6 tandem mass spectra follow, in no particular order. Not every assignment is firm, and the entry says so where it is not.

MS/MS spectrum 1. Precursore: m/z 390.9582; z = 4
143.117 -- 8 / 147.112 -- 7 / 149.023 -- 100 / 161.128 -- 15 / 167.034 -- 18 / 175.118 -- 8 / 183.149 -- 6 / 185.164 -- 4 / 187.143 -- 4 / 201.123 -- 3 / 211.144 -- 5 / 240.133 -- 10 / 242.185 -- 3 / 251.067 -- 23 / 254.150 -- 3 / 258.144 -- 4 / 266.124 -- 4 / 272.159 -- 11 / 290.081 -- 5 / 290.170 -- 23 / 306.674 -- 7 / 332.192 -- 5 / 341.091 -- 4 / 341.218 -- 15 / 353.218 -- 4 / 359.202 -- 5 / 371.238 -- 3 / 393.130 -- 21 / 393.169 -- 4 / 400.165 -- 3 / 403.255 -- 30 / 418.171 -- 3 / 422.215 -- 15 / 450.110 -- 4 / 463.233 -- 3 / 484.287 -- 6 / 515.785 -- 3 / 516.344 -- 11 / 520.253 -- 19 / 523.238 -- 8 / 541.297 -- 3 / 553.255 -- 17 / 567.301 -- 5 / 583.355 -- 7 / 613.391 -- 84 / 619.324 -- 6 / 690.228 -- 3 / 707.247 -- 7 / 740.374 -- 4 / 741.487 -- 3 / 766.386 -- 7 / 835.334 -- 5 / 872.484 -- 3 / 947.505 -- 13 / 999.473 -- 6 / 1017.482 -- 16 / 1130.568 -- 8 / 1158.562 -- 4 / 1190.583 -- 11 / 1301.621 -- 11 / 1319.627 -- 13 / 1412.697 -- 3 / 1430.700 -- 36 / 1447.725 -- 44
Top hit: LKEC(cam)C(cam)EKPLLEK(me) [75%]; or LKEC(cam)C(cam)EKPLLE(me)K [10%]
Protein's organism: Homo sapiens
Precursor neutral mass: 1559.804 Da
Fragment ions (top candidate):
  143.117 y1-H2O
  161.128 y1
  183.149 internal PL-CO
  211.144 internal PL
  240.133 internal KE-H2O
  242.185 b2
  258.144 internal KE
  272.159 y2-H2O
  290.081 internal EC(cam)
  290.170 y2
  353.218 b3-H2O
  400.165 internal KEC(cam)-H2O
  403.255 y3
  418.171 internal KEC(cam)
  450.110 internal EC(cam)C(cam)
  515.785 y8^2
  516.344 y4
  523.238 b8^2
  613.391 y5
  741.487 y6
  1130.568 a9
  1158.562 b9
  1190.583 y9
  1301.621 y10-H2O
  1319.627 y10
  1430.700 y11-NH3
  1447.725 y11

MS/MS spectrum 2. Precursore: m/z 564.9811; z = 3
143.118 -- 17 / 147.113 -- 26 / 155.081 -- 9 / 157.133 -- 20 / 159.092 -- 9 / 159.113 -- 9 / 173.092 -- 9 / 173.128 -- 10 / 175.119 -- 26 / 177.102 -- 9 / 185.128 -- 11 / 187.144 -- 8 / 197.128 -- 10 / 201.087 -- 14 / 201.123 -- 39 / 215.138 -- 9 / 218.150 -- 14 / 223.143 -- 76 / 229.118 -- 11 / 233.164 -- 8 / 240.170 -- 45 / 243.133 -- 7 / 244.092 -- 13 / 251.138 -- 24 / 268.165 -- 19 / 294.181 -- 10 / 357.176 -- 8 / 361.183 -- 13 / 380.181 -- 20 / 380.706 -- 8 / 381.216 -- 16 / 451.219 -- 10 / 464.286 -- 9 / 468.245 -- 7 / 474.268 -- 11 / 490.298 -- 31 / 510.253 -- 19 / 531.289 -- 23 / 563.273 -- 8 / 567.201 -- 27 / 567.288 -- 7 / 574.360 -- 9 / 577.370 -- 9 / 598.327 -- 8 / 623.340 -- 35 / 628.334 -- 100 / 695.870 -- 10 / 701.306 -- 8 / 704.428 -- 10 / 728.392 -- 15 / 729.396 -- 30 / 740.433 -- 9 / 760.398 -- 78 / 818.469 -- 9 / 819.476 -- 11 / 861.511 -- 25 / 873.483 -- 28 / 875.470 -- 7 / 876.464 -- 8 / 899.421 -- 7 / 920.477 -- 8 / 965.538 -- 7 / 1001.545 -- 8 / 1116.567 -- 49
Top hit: K(me)GTDVNVFNTILTTR [40%]
Precursor neutral mass: 1691.921 Da
Fragment ions:
  175.119 y1
  474.268 y8-H2O^2
  490.298 y4
  704.428 y6
  728.392 b7
  818.469 y7
  965.538 y8

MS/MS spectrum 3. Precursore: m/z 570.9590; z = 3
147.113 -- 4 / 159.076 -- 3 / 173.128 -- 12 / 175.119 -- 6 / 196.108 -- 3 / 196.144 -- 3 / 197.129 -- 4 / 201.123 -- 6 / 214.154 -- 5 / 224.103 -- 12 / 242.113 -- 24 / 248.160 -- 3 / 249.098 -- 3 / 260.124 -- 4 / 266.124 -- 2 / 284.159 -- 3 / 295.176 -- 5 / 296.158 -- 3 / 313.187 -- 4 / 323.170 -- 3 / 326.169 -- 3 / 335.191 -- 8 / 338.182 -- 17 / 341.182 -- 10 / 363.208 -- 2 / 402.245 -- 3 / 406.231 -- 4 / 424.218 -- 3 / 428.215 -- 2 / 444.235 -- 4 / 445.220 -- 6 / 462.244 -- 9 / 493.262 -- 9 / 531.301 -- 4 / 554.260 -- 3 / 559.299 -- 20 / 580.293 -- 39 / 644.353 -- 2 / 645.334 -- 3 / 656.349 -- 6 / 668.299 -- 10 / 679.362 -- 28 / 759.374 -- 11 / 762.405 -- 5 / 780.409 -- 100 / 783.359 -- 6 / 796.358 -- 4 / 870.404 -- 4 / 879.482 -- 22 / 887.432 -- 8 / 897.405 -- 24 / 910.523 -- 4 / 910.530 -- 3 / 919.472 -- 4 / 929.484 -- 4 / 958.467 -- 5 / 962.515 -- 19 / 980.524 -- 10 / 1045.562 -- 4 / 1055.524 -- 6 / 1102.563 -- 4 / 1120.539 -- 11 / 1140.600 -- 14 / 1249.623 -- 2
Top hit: QHPVPPPAQNQN(deam)QVR [70%]; or QHPVPPPAQN(deam)QNQVR [20%]; or QHPVPPPAQNQ(deam)NQVR [5%]
Protein's organism: Homo sapiens
Precursor neutral mass: 1709.855 Da
Fragment ions (top candidate):
  175.119 y1
  249.098 b2-NH3
  266.124 b2
  323.170 y5^2
  402.245 y3
  444.235 b4-H2O
  445.220 b4-NH3
  462.244 b4
  531.301 a5
  559.299 b5
  645.334 y5
  656.349 b6
  759.374 y6
  870.404 y7-NH3
  887.432 y7
  958.467 y8
  1055.524 y9
  1249.623 y11

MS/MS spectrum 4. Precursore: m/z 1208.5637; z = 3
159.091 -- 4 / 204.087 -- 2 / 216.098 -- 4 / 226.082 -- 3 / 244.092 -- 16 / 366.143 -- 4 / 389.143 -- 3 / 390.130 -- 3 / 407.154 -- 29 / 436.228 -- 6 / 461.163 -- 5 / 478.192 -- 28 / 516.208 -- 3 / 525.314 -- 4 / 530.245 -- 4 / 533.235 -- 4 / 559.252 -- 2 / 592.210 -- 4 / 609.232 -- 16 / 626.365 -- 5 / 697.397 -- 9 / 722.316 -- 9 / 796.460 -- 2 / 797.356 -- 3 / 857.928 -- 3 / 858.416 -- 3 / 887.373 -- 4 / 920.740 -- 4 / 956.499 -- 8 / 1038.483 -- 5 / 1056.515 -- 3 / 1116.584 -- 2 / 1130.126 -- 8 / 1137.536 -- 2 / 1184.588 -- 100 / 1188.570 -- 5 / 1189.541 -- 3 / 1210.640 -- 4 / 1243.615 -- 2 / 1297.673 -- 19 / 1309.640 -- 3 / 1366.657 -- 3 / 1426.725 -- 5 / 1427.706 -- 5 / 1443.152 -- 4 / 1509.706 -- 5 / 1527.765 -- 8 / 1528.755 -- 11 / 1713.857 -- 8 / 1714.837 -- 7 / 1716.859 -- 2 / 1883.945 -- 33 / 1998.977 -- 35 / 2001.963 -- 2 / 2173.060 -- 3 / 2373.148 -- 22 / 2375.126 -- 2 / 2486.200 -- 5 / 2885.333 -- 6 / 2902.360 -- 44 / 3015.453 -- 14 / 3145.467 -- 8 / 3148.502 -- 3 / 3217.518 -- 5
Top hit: NEYAMIGNNMITC(cam)IN(deam)GIWTELPMC(cam)VATHQLK [98%]
Chemical formula: C156H247N41O48S5
Theoretical neutral mass: 3622.6751 Da
Precursor mass error: -1.6 ppm
Intensity explained: 78%
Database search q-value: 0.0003
Protein's organism: Homo sapiens
Precursor neutral mass: 3622.669 Da
Fragment ions:
  159.091 imm W
  216.098 a2
  226.082 b2-H2O
  244.092 b2
  389.143 b3-H2O
  390.130 b3-NH3
  407.154 b3
  461.163 b4-NH3
  478.192 b4
  525.314 y4
  592.210 b5-NH3
  609.232 b5
  626.365 y5
  697.397 y6
  722.316 b6
  796.460 y7
  956.499 y8
  1184.588 y10
  1243.615 y21^2
  1297.673 y11
  1426.725 y12
  1527.765 y13
  1713.857 y14
  1883.945 y16
  1998.977 y17
  2373.148 y20
  2486.200 y21
  2885.333 y25-NH3
  2902.360 y25
  3015.453 y26
  3217.518 y28

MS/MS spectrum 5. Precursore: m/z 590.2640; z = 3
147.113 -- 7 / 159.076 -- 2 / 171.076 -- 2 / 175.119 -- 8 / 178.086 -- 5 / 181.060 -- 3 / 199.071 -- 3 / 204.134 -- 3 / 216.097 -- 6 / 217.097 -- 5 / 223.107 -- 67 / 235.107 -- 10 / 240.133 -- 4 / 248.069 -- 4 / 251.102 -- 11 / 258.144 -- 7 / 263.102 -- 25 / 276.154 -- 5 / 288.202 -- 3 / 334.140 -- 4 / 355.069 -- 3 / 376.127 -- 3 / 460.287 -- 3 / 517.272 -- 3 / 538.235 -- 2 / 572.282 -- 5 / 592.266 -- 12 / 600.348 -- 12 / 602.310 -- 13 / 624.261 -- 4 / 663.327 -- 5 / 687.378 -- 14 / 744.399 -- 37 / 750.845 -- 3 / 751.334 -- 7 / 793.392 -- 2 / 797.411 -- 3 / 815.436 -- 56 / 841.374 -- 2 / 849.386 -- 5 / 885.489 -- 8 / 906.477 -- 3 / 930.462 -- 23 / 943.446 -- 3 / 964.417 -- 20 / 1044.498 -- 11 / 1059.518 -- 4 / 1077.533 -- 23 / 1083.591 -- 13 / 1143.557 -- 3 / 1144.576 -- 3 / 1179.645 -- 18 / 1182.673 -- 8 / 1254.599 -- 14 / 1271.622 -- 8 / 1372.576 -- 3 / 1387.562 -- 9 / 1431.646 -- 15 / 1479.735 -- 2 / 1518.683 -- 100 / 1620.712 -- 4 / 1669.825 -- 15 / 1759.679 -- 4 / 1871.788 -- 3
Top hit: SYSC(cam)QVTH(cam)EGSTVEK [70%]; or SYSC(cam)QVTHE(cam)GSTVEK [5%]
Precursor neutral mass: 1767.770 Da
Fragment ions (top candidate):
  147.113 y1
  223.107 a2
  248.069 internal SC(cam)
  251.102 b2
  258.144 y2-H2O
  276.154 y2
  376.127 internal SC(cam)Q
  572.282 y10^2
  602.310 y6-H2O
  750.845 y13-H2O^2
  751.334 y13-NH3^2
  841.374 y14^2
  943.446 y8
  1044.498 y9
  1143.557 y10
  1254.599 y11-NH3
  1271.622 y11
  1431.646 y12
  1518.683 y13

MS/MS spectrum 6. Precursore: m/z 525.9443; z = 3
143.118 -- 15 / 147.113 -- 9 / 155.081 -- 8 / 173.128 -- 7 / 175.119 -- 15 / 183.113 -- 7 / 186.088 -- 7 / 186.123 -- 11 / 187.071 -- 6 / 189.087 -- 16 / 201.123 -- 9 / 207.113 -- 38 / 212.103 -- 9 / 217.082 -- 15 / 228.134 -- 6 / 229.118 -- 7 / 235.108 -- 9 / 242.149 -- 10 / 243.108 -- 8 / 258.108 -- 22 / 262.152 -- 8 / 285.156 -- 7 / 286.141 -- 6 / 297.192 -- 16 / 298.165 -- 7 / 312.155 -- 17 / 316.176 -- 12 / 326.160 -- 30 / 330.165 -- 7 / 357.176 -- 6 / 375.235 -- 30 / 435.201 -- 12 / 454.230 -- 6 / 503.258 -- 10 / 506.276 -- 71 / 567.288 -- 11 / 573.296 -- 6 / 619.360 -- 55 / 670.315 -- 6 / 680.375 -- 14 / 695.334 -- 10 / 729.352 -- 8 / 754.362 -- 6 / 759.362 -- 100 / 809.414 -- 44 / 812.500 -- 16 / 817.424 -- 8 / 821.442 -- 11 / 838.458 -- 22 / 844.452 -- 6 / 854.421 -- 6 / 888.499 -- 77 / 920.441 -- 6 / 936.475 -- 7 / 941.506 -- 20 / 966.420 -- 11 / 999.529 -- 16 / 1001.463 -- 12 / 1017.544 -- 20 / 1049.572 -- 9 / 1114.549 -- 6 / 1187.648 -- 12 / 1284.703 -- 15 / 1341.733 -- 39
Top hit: no peptide assigned
Precursor neutral mass: 1574.811 Da

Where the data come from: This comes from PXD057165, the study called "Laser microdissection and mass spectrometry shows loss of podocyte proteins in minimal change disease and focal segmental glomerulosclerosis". The sample was taken from Homo sapiens. Sample details: material: kidney glomeruli (laser-microdissected, FFPE biopsy); clinical group: membranous nephropathy. Peptides were produced with trypsin as the protease. The mass spectrometer was Q Exactive.